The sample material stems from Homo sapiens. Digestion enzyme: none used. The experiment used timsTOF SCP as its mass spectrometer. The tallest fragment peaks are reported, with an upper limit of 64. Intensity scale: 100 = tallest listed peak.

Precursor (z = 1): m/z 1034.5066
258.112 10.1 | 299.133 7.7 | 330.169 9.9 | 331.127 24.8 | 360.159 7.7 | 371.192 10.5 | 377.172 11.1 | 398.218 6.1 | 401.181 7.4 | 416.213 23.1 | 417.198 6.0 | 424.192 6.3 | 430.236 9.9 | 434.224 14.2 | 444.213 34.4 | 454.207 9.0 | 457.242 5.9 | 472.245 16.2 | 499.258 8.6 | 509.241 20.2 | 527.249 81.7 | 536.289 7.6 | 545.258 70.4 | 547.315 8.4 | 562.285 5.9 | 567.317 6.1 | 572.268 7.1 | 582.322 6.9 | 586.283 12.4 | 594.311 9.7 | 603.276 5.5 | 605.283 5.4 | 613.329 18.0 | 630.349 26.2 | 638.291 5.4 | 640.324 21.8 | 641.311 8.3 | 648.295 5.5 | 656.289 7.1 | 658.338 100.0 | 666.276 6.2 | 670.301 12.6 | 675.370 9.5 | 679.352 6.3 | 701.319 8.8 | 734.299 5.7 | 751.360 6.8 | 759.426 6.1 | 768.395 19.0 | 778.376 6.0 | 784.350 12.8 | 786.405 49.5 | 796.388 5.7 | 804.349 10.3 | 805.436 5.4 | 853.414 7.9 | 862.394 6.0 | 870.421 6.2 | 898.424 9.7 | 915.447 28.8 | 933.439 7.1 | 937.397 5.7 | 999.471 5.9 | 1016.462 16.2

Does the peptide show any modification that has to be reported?
No modifications to list.

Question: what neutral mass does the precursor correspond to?
Mass (neutral) 1033.499 Da, computed as (m/z − 1.00728) × 1.

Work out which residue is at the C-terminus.
Threonine, symbol T.

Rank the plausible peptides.
TLDSQIQET
Confidence: 99%
Alternative assignments: none found

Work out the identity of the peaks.
658.338 b6 | 527.249 b5-H2O | 545.258 b5 | 786.405 b7 | 444.213 int(LDSQ) | 915.447 b8 | 630.349 a6 | 331.127 int(DSQ) | 640.324 b6-H2O | 768.395 b7-H2O | 472.245 y4-H2O | 377.172 y3 | 371.192 int(IQE) | 258.112 int(QE) | 330.169 b3 | 898.424 b8-NH3 | 499.258 int(QIQE) | 641.311 b6-NH3 | 933.439 y8 | 417.198 b4 | 457.242 int(SQIQ)

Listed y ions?
y3 and y8.

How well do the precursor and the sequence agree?
The expected m/z is 1034.5000, making the error +6.3 ppm.